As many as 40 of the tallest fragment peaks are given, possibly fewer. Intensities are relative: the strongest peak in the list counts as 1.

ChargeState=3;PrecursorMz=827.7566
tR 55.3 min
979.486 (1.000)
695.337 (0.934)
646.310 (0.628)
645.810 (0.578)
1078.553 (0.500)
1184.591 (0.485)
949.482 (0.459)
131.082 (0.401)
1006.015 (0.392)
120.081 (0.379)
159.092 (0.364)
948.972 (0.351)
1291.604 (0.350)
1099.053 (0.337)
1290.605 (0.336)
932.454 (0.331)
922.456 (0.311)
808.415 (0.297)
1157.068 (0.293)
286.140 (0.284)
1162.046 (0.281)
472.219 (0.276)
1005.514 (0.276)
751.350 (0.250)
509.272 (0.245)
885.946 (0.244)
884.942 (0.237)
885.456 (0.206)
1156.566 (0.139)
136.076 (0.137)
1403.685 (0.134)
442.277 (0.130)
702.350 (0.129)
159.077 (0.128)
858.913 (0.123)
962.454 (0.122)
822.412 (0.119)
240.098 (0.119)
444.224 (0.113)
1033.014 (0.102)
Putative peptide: IGDWLQERYEIVGNLGEGTFGK (99%)
PTMs: none | Formula: C112H169N29O35 | Theoretical neutral mass: 2480.2336 Da | Precursor error: +5.8 ppm | Explained intensity: 80% | Backbone bonds with an ion: 12 of 21 | Protein: Dual specificity protein kinase CLK3 (CLK3, P49761) | Position in protein: 148-169 | Organism: Homo sapiens | Measured neutral mass: 2480.248 Da | Residues whose order the peaks leave open: G2-D3, E7-E10, G16-E17, G18-K22
Peak annotations:
979.486 (1.000) <y10+>
695.337 (0.934) <y7+>
646.310 (0.628) <b10++ 13C>
645.810 (0.578) <b10++>
1078.553 (0.500) <y11+>
1184.591 (0.485) <y21++>
949.482 (0.459) <y17++ 13C>
131.082 (0.401) <internal GT-CO>
1006.015 (0.392) <y18++ 13C>
120.081 (0.379) <imm. F>
159.092 (0.364) <imm. W>
948.972 (0.351) <y17++>
1291.604 (0.350) <b10+ 13C>
1099.053 (0.337) <?>
1290.605 (0.336) <b10+>
932.454 (0.331) <?>
922.456 (0.311) <y9+>
808.415 (0.297) <y8+>
1157.068 (0.293) <?>
286.140 (0.284) <b3+>
1162.046 (0.281) <?>
472.219 (0.276) <b4+>
1005.514 (0.276) <y18++>
751.350 (0.250) <?>
509.272 (0.245) <y5+>
885.946 (0.244) <?>
884.942 (0.237) <y16++>
885.456 (0.206) <b15-NH3++>
1156.566 (0.139) <?>
136.076 (0.137) <imm. Y>
1403.685 (0.134) <b11+>
442.277 (0.130) <?>
702.350 (0.129) <b11++>
159.077 (0.128) <internal GT>
858.913 (0.123) <?>
962.454 (0.122) <y10-NH3+>
822.412 (0.119) <?>
240.098 (0.119) <?>
444.224 (0.113) <a4+>
1033.014 (0.102) <?>

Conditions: The sample material stems from Homo sapiens. Experimental condition: strain: U2OS; material: cells; method: Q Exactive HF; fraction: F5. Digest: trypsin. The fragmentation method was HCD.